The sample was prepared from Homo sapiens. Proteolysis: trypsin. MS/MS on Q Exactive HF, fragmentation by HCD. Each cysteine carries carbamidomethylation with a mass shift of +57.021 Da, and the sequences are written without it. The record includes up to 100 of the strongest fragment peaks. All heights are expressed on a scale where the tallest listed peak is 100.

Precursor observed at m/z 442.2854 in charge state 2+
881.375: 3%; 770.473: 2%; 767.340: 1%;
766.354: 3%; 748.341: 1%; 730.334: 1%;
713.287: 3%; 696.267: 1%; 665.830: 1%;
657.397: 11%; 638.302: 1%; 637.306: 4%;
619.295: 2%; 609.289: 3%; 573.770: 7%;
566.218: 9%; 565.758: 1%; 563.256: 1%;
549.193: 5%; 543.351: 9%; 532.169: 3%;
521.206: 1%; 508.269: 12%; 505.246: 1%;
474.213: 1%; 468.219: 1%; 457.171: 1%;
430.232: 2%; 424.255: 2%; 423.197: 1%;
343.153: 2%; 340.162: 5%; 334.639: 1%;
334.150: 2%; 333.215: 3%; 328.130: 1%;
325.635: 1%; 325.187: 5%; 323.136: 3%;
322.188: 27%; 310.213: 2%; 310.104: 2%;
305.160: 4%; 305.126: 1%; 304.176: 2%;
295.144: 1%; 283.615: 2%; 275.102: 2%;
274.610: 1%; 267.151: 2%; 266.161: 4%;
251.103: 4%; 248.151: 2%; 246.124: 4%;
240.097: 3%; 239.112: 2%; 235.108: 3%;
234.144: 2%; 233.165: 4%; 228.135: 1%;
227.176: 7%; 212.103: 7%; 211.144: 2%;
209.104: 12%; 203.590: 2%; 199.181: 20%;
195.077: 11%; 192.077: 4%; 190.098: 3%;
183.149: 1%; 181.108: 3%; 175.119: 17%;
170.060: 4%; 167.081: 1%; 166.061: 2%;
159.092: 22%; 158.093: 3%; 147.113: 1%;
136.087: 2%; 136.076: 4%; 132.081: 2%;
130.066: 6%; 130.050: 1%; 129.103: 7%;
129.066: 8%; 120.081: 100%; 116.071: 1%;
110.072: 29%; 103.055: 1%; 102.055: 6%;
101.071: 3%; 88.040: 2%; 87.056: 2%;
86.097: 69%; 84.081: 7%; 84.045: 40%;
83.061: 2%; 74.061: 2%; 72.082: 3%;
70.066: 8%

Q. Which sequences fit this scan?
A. LLNPLVSK
Assignment confidence: very high, 98%

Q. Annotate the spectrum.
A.
- 86.097: immonium L/I
- 199.181: a2
- 657.397: y6
- 543.351: y5
- 70.066: immonium P
- 129.103: y1-18
- 84.081: immonium K-17
- 227.176: b2
- 325.187: internal LNP
- 72.082: immonium V
- 333.215: y3
- 234.144: y2
- 770.473: y7
- 424.255: internal NPLV
- 310.213: internal PLV
- 87.056: immonium N
- 147.113: y1

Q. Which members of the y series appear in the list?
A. y1, y2, y3, y5, y6 and y7.

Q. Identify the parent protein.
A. Nucleolar protein 10 (NOL10, Q9BSC4), residues 505 to 512 (other genes whose proteins hold it: 1).